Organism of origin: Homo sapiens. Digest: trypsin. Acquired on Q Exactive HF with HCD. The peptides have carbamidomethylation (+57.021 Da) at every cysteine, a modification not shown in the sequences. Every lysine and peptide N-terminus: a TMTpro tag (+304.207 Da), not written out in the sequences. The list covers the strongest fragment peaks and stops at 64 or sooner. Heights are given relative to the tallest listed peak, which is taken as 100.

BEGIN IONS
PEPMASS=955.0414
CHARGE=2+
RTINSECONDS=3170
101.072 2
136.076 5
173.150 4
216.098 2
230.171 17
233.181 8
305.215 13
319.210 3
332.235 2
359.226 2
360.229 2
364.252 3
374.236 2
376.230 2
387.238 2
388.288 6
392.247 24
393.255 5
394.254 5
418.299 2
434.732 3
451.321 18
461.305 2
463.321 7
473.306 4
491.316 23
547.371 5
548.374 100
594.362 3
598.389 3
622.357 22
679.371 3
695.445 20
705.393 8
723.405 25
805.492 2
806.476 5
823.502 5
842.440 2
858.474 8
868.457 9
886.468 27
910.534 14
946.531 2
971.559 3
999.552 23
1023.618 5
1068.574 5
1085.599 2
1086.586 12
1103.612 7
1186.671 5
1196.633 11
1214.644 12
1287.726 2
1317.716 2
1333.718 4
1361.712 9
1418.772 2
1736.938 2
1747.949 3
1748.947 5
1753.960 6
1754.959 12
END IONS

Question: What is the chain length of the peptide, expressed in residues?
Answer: It contains 11 residues.

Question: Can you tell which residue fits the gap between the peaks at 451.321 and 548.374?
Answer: The peaks are 97.053 apart, matching proline (P) with residue mass 97.053.

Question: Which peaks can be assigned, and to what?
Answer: 451.321 y1 +K; 548.374 y2 +P; 695.445 y3 +F; 823.502 y4 +Q; 910.534 y5 +S; 1023.618 y6 +L; 1287.726 y8 +TY; 1418.772 y9 +M; 392.247 b1 +S; 491.316 b2 +V; 622.357 b3 +M; 723.405 b4 +T; 886.468 b5 +Y; 999.552 b6 +L; 1086.586 b7 +S; 1214.644 b8 +Q; 1361.712 b9 +F; 805.492 y4-18; 806.476 y4-17; 473.306 b2-18; 705.393 b4-18; 868.457 b5-18; 1068.574 b7-18; 1196.633 b8-18; 364.252 a1; 463.321 a2; 594.362 a3; 858.474 a5; 971.559 a6; 1333.718 a9; 946.531 p-17^2+; 216.098 internal SQ; 101.072 imm Q; 136.076 imm Y; 305.215 intact tag

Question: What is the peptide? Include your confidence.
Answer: SVMTYLSQFPK
Match confidence: 99%

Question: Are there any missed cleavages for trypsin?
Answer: No, none.

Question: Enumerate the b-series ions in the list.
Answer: b1, b2, b3, b4, b5, b6, b7, b8 and b9.